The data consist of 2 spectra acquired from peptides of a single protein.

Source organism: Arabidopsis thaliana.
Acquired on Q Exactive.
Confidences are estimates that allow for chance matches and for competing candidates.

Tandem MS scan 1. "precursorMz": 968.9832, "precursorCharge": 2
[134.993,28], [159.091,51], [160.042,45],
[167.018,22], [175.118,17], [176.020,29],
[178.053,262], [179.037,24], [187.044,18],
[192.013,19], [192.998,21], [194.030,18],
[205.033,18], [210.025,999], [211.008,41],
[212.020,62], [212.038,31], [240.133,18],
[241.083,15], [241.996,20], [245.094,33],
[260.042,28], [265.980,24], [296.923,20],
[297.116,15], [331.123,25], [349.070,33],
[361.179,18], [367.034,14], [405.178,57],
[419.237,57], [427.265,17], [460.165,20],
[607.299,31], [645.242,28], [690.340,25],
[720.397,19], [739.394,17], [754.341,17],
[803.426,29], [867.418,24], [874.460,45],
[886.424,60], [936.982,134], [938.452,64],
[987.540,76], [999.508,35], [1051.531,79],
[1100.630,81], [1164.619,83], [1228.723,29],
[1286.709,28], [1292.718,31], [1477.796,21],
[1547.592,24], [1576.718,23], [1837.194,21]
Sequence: SDQEGQKLLALM[+15.9949]GMPFR - strong / SDQEGQKLLALMGM[+15.9949]PFR - very weak
Positional isomers that this scan does not fully resolve.
Annotated peaks (best match):
175.118: y1
331.123: b3
419.237: y3
460.165: b4
607.299: y5
645.242: b6
690.340: y6-CH4SO
739.394: y13²⁺
754.341: y6
803.426: y7-CH4SO
867.418: y7
874.460: y8-CH4SO
886.424: b8
936.982: p-CH4SO²⁺
938.452: y8
987.540: y9-CH4SO
999.508: b9
1051.531: y9
1100.630: y10-CH4SO
1164.619: y10
1228.723: y11-CH4SO
1292.718: y11
1477.796: y13

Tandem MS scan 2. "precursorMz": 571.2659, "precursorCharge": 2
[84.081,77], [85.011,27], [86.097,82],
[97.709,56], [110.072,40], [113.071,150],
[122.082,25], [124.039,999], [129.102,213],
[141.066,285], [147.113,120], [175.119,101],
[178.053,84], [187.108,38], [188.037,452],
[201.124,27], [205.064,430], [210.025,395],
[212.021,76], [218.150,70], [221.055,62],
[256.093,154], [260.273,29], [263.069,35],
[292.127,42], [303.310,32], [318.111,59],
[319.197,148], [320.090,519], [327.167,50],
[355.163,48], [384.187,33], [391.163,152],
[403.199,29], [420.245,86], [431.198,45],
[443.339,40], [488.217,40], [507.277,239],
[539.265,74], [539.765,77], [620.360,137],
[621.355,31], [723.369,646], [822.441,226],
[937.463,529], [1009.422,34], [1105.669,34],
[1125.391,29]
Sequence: GM[+15.9949]DVCISTTAK - very strong
Annotated peaks:
84.081: imm. K-NH3
86.097: imm. L/I
129.102: y1-H2O
141.066: b2-CH4SO
147.113: y1
201.124: y2-NH3
205.064: b2
218.150: y2
256.093: b3-CH4SO
263.069: int. M[+15.9949]D
318.111: int. DVC
319.197: y3
320.090: b3
355.163: b4-CH4SO
403.199: int. VCIS
420.245: y4
431.198: int. DVCI
507.277: y5
539.265: p-CH4SO²⁺
539.765: p-CH4SO²⁺+i
620.360: y6
621.355: y6+i
723.369: y7
822.441: y8
937.463: y9

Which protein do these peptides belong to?
Large ribosomal subunit protein uL5c (RPL5, O04603).

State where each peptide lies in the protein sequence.
GMDVCISTTAK (206-216), SDQEGQKLLALMGMPFR (217-233).

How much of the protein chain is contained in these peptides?
28 of 262 residues covered (11%).